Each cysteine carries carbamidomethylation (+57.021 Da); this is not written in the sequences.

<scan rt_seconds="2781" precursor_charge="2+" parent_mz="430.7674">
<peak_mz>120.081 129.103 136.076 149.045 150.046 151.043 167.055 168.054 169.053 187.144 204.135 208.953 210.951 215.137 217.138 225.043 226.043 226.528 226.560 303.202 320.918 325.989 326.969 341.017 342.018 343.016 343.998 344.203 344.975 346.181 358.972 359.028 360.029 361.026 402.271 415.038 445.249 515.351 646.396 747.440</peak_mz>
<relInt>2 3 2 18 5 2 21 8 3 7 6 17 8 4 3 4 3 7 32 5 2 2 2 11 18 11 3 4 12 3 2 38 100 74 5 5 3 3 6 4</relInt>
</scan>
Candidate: ITMIVVGK (90%)
Mods: none
Monoisotopic mass: 859.5201 Da
Mass error: +0.2 ppm
Intensity explained: 10%
Neutral mass: 859.520 Da
Matched peaks:
* 129.10 = y1-H2O
* 187.14 = a2
* 204.14 = y2
* 215.14 = b2
* 303.20 = y3
* 346.18 = b3
* 402.27 = y4
* 515.35 = y5
* 646.40 = y6
* 747.44 = y7

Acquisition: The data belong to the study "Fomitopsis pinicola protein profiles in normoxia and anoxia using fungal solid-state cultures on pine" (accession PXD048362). organism=Fomitopsis pinicola. Shotgun proteomics compared the brown-rot fungus Fomitopsis pinicola grown in solid-state culture on pine wood under normoxia (air) and anoxia (nitrogen). The aim was to characterise the molecular changes, including wood-degrading enzymes, induced by each atmosphere. Protease for the digest: trypsin. Spectrometer: Orbitrap Exploris 480.